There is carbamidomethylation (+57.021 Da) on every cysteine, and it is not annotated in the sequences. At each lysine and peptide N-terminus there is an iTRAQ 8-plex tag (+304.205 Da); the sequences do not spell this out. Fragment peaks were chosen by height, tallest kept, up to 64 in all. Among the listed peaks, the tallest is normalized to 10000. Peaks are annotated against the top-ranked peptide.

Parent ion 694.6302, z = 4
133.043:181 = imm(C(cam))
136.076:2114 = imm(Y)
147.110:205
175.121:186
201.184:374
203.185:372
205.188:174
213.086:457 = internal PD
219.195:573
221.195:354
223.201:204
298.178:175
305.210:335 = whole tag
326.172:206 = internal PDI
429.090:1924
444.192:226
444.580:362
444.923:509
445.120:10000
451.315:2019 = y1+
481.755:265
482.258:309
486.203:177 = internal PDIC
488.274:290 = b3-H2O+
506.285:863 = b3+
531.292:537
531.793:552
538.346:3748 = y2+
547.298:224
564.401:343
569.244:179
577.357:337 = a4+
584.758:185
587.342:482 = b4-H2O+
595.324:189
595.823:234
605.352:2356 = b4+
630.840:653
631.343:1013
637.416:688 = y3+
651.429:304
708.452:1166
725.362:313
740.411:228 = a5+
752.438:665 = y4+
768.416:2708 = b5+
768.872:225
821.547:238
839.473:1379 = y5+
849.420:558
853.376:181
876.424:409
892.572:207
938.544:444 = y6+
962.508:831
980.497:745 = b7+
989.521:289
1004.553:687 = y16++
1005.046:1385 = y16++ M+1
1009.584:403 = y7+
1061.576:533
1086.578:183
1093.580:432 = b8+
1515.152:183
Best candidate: GGSVYPDICTISLVAVSDVSK
Chance of being right: 99%
Other candidates: nothing close
PTMs: only the fixed ones; Chemical formula: C108[13C]14H203N29[15N]2O39S; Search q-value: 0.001; Protein: Protein arginine N-methyltransferase 3 (Prmt3, O70467); Location: 352-372; Measured neutral mass: 2774.492 Da

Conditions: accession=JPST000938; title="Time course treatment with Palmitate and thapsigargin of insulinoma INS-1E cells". Taxonomy: Rattus rattus. Sample conditions: material: INS-1E insulinoma cells; strain: INS-1E. The proteins were cleaved with trypsin. For these measurements the instrument was LTQ Orbitrap Velos and fragmentation was done by HCD.